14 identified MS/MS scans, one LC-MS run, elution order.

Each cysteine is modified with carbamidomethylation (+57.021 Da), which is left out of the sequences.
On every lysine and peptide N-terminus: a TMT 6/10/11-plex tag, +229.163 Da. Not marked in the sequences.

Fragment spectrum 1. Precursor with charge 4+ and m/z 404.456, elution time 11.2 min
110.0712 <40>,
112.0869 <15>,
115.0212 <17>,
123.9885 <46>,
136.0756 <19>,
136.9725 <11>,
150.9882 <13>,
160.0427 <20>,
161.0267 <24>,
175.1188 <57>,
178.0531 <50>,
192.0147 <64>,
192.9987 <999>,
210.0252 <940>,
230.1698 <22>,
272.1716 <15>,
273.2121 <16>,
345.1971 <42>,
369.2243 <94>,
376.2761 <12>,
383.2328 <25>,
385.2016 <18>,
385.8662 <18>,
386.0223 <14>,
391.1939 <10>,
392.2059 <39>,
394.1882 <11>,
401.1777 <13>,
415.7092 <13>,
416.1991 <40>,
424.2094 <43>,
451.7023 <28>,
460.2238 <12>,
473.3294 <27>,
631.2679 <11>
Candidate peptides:
#1 DDRTEERDPPR 0.90
Fragment ions: imm. R-NH3 112.0869; y1 175.1188; cleaved tag 230.1698; y2 272.1716; b1 345.1971; y3 369.2243; y6(2+) 385.2016; y9(3+) 385.8662; b8(3+) 416.1991; y10(3+) 424.2094; b2 460.2238

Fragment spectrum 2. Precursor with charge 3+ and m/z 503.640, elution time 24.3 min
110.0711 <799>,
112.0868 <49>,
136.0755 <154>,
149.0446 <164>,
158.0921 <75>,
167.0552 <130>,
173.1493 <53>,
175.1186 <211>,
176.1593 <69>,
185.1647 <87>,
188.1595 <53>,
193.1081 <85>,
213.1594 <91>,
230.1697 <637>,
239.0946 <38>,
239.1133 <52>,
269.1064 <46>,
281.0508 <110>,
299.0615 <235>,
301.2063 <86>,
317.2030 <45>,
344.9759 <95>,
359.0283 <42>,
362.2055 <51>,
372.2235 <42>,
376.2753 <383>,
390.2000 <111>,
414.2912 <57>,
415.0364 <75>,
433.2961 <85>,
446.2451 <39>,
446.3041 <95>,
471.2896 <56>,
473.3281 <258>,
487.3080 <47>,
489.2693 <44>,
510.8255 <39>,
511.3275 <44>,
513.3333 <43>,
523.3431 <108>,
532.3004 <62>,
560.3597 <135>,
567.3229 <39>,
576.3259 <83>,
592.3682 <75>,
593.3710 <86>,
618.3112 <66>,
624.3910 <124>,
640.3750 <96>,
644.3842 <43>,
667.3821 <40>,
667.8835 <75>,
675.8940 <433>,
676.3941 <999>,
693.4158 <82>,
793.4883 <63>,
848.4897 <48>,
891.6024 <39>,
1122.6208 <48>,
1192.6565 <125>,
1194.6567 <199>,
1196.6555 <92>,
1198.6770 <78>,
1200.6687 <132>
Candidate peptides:
#1 CVESAKK 0.90
Fragment ions: cleaved tag 230.1697; a1 362.2055; y1 376.2753; b1 390.2000; y4(2+) 446.3041; b2 489.2693; y5(2+) 510.8255; y5(2+) M+1 511.3275; y6(2+) 560.3597; b6(2+) 567.3229; b3 618.3112; y4 891.6024

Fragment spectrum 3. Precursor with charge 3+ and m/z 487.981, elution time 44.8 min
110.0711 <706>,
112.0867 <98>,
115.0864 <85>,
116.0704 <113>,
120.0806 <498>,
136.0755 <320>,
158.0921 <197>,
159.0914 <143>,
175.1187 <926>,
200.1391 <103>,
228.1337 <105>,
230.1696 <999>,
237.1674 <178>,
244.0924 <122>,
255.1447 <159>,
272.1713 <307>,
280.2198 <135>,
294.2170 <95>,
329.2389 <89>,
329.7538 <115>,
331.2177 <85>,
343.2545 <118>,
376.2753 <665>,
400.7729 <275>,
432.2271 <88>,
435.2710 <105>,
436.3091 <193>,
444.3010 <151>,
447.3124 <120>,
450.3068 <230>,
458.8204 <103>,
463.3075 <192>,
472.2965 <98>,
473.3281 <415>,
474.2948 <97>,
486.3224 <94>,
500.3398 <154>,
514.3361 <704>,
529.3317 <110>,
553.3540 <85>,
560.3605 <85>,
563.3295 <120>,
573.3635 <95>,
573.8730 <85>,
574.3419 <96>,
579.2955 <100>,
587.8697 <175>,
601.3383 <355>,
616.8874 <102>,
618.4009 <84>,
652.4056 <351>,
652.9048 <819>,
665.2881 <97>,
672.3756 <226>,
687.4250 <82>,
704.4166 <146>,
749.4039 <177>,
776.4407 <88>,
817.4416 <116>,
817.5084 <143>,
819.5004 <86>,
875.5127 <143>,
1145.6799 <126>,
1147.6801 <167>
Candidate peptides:
#1 KVNVQFLR 0.99
Fragment ions: imm. R-NH3 112.0867; imm. F 120.0806; y1-NH3 158.0921; y1 175.1187; cleaved tag 230.1696; b1(2+) 294.2170; b3(2+) 400.7729; y3 435.2710; b4(2+) 450.3068; b5(2+) 514.3361; y4 563.3295; b6(2+) 587.8697; y6 776.4407; y7 875.5127

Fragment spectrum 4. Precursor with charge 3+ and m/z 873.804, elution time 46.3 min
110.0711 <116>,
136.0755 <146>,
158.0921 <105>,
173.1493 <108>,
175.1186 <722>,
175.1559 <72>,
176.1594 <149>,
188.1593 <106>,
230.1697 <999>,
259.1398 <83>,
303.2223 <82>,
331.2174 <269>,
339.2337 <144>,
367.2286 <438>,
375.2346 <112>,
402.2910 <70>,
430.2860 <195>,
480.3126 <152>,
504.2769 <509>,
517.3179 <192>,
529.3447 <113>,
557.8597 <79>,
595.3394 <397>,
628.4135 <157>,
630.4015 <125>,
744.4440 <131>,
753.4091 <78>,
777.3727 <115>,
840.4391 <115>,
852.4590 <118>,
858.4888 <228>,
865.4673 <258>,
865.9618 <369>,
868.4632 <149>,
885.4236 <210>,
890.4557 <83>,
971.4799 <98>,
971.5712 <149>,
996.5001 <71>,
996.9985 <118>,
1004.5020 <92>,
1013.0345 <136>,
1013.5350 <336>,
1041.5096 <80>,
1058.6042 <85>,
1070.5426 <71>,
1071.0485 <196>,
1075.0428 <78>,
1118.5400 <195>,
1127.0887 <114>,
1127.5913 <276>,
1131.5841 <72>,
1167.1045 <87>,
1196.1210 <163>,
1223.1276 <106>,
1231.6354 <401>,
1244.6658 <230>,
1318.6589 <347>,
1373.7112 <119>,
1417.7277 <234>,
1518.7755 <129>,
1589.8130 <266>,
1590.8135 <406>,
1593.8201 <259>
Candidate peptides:
#1 HIDSASMYQNEKEVGLAIR 0.99
Fragment ions: imm. H 110.0711; imm. Y 136.0755; y1-NH3 158.0921; y1 175.1186; cleaved tag 230.1697; a1 339.2337; b1 367.2286; b2 480.3126; y5 529.3447; y8(2+) 557.8597; b3 595.3394; y6 628.4135; b5 753.4091; b6 840.4391; b7 971.4799; b13(2+) 996.5001; b13(2+) M+1 996.9985; y16(2+) 1013.0345; y17(2+) 1070.5426; y18(2+) 1127.0887; y18(2+) M+1 1127.5913

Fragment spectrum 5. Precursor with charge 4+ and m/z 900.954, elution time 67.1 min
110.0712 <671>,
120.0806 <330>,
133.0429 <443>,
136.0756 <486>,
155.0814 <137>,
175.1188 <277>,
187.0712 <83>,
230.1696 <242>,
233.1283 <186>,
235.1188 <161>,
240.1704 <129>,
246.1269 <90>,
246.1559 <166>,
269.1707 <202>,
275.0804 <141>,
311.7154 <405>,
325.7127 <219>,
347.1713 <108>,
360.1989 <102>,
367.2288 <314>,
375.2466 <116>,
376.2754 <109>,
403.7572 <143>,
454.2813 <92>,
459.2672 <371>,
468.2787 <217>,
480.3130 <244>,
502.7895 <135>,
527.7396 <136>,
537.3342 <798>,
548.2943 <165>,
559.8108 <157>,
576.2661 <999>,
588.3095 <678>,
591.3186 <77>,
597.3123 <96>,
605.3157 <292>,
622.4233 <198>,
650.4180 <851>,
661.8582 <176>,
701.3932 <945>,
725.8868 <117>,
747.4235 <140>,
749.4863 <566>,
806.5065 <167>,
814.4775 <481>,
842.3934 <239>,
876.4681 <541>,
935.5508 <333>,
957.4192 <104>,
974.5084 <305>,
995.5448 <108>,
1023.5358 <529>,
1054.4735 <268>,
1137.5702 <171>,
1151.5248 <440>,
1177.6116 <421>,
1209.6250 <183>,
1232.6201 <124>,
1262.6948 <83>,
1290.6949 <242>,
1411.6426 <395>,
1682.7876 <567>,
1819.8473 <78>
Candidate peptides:
#1 HLGIVGECNIQFALHPTSMEYCIIEVNAR 0.99
Fragment ions: imm. H 110.0712; imm. F 120.0806; imm. C(cam) 133.0429; imm. Y 136.0756; y1 175.1188; internal GE 187.0712; cleaved tag 230.1696; internal HP 235.1188; y2 246.1559; b3(2+) 269.1707; internal CN 275.0804; b4(2+) 325.7127; internal QFA 347.1713; y3 360.1989; b1 367.2288; b5(2+) 375.2466; b6(2+) 403.7572; y4 459.2672; b7(2+) 468.2787; b2 480.3130; b3 537.3342; b8(2+) 548.2943; y5 588.3095; b9(2+) 605.3157; a4 622.4233; b4 650.4180; b10(2+) 661.8582; y6 701.3932; b11(2+) 725.8868; b5 749.4863; b6 806.5065; y7 814.4775; b7 935.5508; y8 974.5084; y9 1137.5702; b9 1209.6250; b20(2+) 1232.6201; y14 1682.7876; y15 1819.8473

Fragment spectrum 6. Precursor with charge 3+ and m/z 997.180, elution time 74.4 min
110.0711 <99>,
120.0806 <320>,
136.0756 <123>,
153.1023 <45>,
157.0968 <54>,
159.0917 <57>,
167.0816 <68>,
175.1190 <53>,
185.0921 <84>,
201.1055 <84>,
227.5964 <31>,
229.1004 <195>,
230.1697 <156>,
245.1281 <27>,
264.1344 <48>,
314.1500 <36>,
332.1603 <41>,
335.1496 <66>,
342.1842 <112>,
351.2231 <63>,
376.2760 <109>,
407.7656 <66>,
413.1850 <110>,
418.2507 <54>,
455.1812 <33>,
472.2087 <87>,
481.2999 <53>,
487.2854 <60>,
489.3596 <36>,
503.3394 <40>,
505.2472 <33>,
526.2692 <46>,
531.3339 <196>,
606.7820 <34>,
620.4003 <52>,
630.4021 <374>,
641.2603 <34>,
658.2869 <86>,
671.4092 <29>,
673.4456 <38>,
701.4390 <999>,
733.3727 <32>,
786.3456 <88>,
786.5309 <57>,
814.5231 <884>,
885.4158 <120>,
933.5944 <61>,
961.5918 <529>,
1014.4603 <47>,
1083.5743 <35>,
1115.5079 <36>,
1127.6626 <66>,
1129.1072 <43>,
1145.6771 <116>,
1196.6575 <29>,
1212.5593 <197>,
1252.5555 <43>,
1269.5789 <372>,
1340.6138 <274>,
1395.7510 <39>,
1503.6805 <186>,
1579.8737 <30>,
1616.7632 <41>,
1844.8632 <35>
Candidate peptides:
#1 STIVAIFPSPMLYAGPTEVQWHCR 0.99
Fragment ions: imm. H 110.0711; imm. F 120.0806; imm. Y 136.0756; internal PS-CO 157.0968; imm. W 159.0917; internal PS-H2O 167.0816; y1 175.1190; internal PS 185.0921; internal PM-CO 201.1055; internal PM 229.1004; cleaved tag 230.1697; internal FP 245.1281; internal FPS-H2O 314.1500; internal FPS 332.1603; y2 335.1496; internal PML 342.1842; internal PSPM 413.1850; b2 418.2507; y3-NH3 455.1812; y3 472.2087; a3 503.3394; internal PMLY 505.2472; internal PSPML 526.2692; b3 531.3339; y9(2+) 606.7820; b4 630.4021; y4-NH3 641.2603; y4 658.2869; a5 673.4456; b5 701.4390; y5 786.3456; a6 786.5309; b6 814.5231; y6 885.4158; a7 933.5944; b7 961.5918; y7 1014.4603; y8 1115.5079; b9-H2O 1127.6626; b9 1145.6771; y9 1212.5593; y10-NH3 1252.5555; y10 1269.5789; y11 1340.6138; y12 1503.6805; y13 1616.7632; y15 1844.8632

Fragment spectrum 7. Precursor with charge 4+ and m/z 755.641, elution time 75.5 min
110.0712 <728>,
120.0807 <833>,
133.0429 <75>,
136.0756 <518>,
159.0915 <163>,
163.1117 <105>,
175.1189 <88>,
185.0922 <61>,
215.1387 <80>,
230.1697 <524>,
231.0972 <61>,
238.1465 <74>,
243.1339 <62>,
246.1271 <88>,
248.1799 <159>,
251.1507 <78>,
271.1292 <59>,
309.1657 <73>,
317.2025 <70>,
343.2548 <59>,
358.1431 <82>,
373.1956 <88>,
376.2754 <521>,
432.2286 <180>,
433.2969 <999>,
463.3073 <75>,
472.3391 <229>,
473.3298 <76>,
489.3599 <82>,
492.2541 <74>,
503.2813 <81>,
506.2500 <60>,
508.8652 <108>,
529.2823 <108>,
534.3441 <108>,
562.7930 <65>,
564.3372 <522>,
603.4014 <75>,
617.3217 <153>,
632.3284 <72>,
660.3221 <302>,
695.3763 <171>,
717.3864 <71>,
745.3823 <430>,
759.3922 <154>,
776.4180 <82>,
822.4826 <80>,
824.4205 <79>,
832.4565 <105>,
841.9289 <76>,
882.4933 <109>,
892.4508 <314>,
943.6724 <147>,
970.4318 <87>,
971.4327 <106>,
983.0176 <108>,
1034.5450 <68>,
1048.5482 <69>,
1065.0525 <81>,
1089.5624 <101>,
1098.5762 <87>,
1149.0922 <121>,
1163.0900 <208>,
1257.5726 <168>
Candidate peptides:
#1 SWNQFYSDVLGRPTTLTEMMGK 0.99
Fragment ions: imm. F 120.0807; imm. Y 136.0756; imm. W 159.0915; internal TL 215.1387; cleaved tag 230.1697; internal TE 231.0972; b1 317.2025; y1 376.2754; y2 433.2969; b2 503.2813; y3 564.3372; b3 617.3217; y4 695.3763; a4 717.3864; b4 745.3823; y5 824.4205; y13(2+) 832.4565; b12(2+) 841.9289; b5 892.4508; y16(2+) 983.0176; b17-H2O(2+) 1089.5624; b17(2+) 1098.5762; b18(2+) 1163.0900; b8 1257.5726

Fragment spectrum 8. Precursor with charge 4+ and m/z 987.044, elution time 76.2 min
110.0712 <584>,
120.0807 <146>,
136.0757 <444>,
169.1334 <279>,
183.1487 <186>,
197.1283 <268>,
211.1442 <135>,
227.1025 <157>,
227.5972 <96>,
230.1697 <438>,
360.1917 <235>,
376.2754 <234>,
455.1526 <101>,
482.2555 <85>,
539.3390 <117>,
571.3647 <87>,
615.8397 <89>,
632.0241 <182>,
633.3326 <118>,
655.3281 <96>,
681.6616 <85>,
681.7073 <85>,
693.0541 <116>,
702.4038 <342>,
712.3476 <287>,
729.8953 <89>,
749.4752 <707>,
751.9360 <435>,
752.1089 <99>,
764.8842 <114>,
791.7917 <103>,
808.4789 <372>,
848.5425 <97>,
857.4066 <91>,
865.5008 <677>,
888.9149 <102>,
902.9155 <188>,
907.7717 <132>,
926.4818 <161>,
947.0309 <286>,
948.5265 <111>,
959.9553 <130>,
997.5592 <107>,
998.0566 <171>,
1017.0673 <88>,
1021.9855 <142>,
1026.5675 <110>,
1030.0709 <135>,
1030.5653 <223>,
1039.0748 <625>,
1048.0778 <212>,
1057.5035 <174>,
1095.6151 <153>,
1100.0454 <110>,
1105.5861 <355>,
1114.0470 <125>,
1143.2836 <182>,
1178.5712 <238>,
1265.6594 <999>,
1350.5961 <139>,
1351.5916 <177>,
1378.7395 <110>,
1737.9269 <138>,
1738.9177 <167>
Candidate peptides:
#1 MLVQDKTEVLNYTTIPVYLPEITIGAHQGSR 0.90
Fragment ions: imm. H 110.0712; imm. Y 136.0757; internal PV-CO 169.1334; internal IP-CO 183.1487; internal PV 197.1283; internal IP 211.1442; internal PE 227.1025; cleaved tag 230.1697; internal PVY 360.1917; y12(2+) 633.3326; y6 655.3281; b8(2+) 702.4038; y7 712.3476; b9(2+) 751.9360; b10(2+) 808.4789; b11(2+) 865.5008; y9 926.4818; b12(2+) 947.0309; b13(2+) 997.5592; b13(2+) M+1 998.0566; b14-H2O(2+) 1039.0748; b14(2+) 1048.0778; b15-H2O(2+) 1095.6151; y12 1265.6594; y13 1378.7395; y16 1737.9269; y16 M+1 1738.9177

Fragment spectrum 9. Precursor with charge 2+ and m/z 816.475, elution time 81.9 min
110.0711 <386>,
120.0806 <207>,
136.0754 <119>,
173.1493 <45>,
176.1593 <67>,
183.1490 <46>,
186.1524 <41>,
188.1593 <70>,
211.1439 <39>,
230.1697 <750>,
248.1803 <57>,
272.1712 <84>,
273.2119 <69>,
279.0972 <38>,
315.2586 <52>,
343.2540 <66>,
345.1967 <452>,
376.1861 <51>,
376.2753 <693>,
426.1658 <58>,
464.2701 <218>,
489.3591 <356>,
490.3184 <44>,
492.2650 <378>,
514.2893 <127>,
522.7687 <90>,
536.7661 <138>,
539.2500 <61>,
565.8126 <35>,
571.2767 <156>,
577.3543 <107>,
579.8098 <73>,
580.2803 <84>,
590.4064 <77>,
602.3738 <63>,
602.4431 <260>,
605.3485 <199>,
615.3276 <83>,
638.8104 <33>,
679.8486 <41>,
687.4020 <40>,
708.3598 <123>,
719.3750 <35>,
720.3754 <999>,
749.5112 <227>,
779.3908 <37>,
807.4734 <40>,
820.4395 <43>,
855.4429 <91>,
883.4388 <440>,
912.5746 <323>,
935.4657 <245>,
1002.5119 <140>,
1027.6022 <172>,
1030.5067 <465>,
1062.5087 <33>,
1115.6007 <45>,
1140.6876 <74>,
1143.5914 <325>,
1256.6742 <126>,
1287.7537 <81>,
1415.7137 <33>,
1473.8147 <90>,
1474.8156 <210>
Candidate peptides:
#1 DFIDYFLIK 0.99
Fragment ions: imm. F 120.0806; imm. Y 136.0754; cleaved tag 230.1697; internal DY 279.0972; b1 345.1967; internal FID 376.1861; y1 376.2753; internal DYF 426.1658; a2 464.2701; y2 489.3591; b2 492.2650; internal FIDY 539.2500; a3 577.3543; y3 602.4431; b3 605.3485; b4 720.3754; y4 749.5112; prec-H2O(2+) 807.4734; a5 855.4429; b5 883.4388; y5 912.5746; a6 1002.5119; y6 1027.6022; b6 1030.5067; a7 1115.6007; y7 1140.6876; b7 1143.5914; b8 1256.6742; y8 1287.7537

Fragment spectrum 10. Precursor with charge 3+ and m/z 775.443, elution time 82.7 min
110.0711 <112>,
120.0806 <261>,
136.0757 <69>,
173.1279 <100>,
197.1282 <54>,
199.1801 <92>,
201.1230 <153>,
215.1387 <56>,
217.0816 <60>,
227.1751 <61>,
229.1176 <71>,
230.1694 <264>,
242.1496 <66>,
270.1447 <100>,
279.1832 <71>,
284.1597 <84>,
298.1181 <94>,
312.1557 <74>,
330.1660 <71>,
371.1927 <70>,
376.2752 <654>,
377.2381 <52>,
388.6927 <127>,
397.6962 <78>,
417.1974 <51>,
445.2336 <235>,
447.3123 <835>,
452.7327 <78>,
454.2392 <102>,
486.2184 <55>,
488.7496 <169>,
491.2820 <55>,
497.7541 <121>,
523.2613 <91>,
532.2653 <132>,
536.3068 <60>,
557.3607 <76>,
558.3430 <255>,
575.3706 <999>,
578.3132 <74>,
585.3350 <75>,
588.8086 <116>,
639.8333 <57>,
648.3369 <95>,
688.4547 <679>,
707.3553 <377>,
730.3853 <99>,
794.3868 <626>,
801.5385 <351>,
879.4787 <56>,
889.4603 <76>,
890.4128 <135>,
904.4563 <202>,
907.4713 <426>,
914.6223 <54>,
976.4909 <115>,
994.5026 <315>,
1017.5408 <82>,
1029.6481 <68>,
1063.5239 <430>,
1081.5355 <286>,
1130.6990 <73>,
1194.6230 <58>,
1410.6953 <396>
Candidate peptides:
#1 FNSESLSSLTDILIQAK 0.99
Fragment ions: imm. F 120.0806; internal SL-CO 173.1279; internal LT-H2O 197.1282; internal IL-CO 199.1801; internal SL 201.1230; internal LT 215.1387; internal SE 217.0816; internal IL 227.1751; internal DI 229.1176; cleaved tag 230.1694; internal IQ 242.1496; internal ESL-H2O 312.1557; internal ESL 330.1660; y1 376.2752; b1 377.2381; internal SESL 417.1974; y2 447.3123; b2 491.2820; y3-H2O 557.3607; y3-NH3 558.3430; y3 575.3706; b3 578.3132; y4 688.4547; b4 707.3553; b5 794.3868; y5 801.5385; a6 879.4787; b6-H2O 889.4603; b6 907.4713; y6 914.6223; b7-H2O 976.4909; b7 994.5026; y7 1029.6481; b8-H2O 1063.5239; b8 1081.5355; y8 1130.6990; b9 1194.6230; b11 1410.6953

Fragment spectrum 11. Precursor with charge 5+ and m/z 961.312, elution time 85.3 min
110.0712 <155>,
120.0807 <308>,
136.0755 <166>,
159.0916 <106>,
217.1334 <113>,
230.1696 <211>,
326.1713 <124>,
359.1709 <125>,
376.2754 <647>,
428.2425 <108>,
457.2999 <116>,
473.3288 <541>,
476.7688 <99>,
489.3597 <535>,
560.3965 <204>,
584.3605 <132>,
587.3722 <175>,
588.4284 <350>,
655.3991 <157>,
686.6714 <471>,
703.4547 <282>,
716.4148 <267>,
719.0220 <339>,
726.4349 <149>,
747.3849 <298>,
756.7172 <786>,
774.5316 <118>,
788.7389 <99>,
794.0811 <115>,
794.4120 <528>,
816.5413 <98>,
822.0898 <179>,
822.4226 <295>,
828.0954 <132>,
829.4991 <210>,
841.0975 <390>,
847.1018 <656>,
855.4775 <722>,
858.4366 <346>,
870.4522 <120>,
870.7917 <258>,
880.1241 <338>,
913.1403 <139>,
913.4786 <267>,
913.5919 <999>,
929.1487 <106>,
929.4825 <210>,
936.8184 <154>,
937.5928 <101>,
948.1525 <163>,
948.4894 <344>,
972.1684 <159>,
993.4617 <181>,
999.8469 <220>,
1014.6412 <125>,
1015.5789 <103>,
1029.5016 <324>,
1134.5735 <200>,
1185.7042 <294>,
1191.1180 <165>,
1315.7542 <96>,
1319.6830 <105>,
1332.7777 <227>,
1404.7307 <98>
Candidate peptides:
#1 NWYQGDNHNKPMNPLITGVFGATAGAASVFGNTPLDVIK 0.99
Fragment ions: imm. H 110.0712; imm. F 120.0807; imm. Y 136.0755; imm. W 159.0916; cleaved tag 230.1696; internal PLD 326.1713; y1 376.2754; y6(2+) 457.2999; y2 489.3597; y3 588.4284; b13(3+) 686.6714; y4 703.4547; b14(3+) 719.0220; b15(3+) 756.7172; b16(3+) 794.4120; y5 816.5413; b17(3+) 828.0954; b18(3+) 847.1018; b10(2+) 858.4366; b19(3+) 880.1241; y6 913.5919; b20(3+) 929.1487; b20(3+) M+1 929.4825; b21(3+) 948.1525; b21(3+) M+1 948.4894; b6 993.4617; y7 1014.6412; b13(2+) 1029.5016; b15(2+) 1134.5735; y9 1185.7042; b16(2+) 1191.1180; y10-NH3 1315.7542; b19(2+) 1319.6830; y10 1332.7777

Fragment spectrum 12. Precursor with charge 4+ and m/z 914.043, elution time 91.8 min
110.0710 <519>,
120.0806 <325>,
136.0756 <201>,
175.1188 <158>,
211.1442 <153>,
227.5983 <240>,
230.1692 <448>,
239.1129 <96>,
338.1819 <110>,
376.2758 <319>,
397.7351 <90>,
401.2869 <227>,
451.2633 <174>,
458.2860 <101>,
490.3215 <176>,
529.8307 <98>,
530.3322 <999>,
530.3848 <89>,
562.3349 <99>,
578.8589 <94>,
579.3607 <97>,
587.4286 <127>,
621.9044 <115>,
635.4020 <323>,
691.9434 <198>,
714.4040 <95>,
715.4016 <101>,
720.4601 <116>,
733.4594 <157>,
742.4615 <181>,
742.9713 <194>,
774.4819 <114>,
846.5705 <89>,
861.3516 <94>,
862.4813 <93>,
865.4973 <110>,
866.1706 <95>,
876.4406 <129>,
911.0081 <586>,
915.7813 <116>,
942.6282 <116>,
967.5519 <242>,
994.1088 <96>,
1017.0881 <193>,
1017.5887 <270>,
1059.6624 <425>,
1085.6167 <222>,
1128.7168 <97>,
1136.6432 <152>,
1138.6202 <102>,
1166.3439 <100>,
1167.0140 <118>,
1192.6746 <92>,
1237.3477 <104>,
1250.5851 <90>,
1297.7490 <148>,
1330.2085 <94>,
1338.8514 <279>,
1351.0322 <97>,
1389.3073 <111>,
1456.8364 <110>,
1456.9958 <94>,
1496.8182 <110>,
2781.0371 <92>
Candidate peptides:
#1 KFPLDPLITHVLPFEKINEAFDLLR 0.99
Fragment ions: imm. H 110.0710; imm. F 120.0806; y1 175.1188; internal PL 211.1442; cleaved tag 230.1692; internal TH 239.1129; internal THV 338.1819; y3 401.2869; internal ITHV 451.2633; b5(2+) 530.3322; internal PLITH 562.3349; b6(2+) 578.8589; b6(2+) M+1 579.3607; b1 587.4286; b7(2+) 635.4020; b8(2+) 691.9434; b9-H2O(2+) 733.4594; b9(2+) 742.4615; y12(2+) 862.4813; y20(3+) 865.4973; y13(2+) 911.0081; y14(2+) 967.5519; y15(2+) 1017.0881; y15(2+) M+1 1017.5887; b5 1059.6624; y16(2+) 1085.6167; y18(2+) 1192.6746; y20(2+) 1297.7490

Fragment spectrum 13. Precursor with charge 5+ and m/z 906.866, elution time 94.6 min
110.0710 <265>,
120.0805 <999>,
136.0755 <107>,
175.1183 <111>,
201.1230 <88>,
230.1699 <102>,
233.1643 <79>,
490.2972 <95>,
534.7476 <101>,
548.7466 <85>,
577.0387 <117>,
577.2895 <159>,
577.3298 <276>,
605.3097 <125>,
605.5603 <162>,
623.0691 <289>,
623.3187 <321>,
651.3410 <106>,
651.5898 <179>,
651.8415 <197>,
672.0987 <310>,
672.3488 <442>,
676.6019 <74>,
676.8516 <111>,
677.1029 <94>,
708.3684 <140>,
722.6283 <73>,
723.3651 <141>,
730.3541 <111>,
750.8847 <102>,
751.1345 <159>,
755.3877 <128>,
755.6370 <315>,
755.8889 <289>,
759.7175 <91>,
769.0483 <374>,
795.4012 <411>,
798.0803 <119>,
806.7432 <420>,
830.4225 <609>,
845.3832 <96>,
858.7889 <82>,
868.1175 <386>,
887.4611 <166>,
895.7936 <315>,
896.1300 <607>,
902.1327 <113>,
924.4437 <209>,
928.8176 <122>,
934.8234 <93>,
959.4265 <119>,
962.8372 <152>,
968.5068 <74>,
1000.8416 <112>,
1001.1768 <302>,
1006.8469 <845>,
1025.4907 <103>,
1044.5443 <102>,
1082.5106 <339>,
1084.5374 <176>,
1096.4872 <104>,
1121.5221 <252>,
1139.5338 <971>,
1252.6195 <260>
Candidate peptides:
#1 GAQEDDNHPLKNNFEHLAITVTDLFIGGTESMSTTLR 0.99
Fragment ions: imm. H 110.0710; imm. F 120.0805; y1 175.1183; internal TV 201.1230; cleaved tag 230.1699; y4 490.2972; b8(2+) 548.7466; y5 577.3298; y6 708.3684; b15(3+) 723.3651; b5 730.3541; b16(3+) 769.0483; y7 795.4012; b17(3+) 806.7432; b18(3+) 830.4225; b6 845.3832; b19(3+) 868.1175; y8 924.4437; b21(3+) 934.8234; b7 959.4265; b22(3+) 968.5068; b23(3+) 1006.8469; y9 1025.4907; b24(3+) 1044.5443; y10 1082.5106; b15(2+) 1084.5374; b8 1096.4872; y11-H2O 1121.5221; y11 1139.5338; y12 1252.6195

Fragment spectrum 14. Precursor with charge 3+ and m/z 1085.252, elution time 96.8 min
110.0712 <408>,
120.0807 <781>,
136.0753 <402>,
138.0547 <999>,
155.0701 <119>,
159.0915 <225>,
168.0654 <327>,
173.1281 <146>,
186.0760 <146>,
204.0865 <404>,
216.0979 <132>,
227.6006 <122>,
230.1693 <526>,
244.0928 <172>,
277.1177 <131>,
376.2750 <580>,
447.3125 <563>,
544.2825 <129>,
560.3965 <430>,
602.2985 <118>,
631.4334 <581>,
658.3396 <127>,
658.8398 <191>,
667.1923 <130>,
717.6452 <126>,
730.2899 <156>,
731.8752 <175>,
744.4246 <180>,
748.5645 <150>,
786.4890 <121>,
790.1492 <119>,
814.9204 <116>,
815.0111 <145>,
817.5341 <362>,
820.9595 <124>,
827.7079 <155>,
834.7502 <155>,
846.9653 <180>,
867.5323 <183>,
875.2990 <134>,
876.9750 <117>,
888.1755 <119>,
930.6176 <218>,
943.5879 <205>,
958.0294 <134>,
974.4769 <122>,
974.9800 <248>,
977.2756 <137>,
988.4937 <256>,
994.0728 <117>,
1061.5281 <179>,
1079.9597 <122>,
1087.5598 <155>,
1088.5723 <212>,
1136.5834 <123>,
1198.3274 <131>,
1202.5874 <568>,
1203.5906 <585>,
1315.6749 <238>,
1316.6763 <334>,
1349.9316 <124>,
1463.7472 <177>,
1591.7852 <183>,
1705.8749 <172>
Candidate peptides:
#1 AGWSLEDVDLFEINEAYAALSVAIAK 0.90
Fragment ions: imm. F 120.0807; imm. Y 136.0753; imm. W 159.0915; cleaved tag 230.1693; y1 376.2750; y2 447.3125; y3 560.3965; y4 631.4334; b5 744.4246; y6 817.5341; y7 930.6176; b7 988.4937; b8 1087.5598; b9 1202.5874; b9 M+1 1203.5906; b10 1315.6749; b10 M+1 1316.6763; b12 1591.7852

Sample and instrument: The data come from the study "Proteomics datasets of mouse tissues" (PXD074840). This sample is of Mus musculus origin. The sample: strain: C57BL/6N; sex: male and female mixed in TMT set. The enzyme used for digestion was trypsin. MS2 spectra: HCD, acquired on Orbitrap Exploris 240.